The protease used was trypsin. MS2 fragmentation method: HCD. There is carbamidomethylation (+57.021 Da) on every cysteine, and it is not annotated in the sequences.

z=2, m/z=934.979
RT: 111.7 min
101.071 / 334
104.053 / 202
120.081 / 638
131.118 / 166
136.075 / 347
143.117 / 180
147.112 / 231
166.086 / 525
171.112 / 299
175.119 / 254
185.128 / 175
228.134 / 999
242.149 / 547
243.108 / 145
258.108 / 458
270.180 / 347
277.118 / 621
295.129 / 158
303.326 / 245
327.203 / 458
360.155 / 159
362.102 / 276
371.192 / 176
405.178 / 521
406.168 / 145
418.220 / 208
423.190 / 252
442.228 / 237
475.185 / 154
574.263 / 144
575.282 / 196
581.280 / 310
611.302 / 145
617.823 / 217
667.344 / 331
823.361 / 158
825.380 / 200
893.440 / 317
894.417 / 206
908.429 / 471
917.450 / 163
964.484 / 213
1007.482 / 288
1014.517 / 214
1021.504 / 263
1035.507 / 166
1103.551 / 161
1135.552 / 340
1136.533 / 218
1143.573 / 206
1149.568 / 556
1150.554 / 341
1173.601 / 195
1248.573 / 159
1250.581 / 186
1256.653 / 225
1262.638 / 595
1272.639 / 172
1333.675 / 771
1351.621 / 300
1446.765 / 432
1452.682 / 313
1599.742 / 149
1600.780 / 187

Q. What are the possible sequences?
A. GIVFTTDNINNVYGWR, probability 90%

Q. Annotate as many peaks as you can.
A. y1+ (175.119), y3+ (418.220), y4+ (581.280), y7+ (908.429), y8+ (1021.504), y9+ (1135.552), y10+ (1250.581), y11+ (1351.621), y12+ (1452.682), y13+ (1599.742), b2+ (171.112), b3+ (270.180), a2+ (143.117), Imm-F (120.081), Imm-Y (136.075)

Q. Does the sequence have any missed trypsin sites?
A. None were missed.

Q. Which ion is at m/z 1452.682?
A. The peak at m/z 1452.682 is assigned to y12+, which represents the last 12 residues (TTDNINNVYGWR), charge 1+.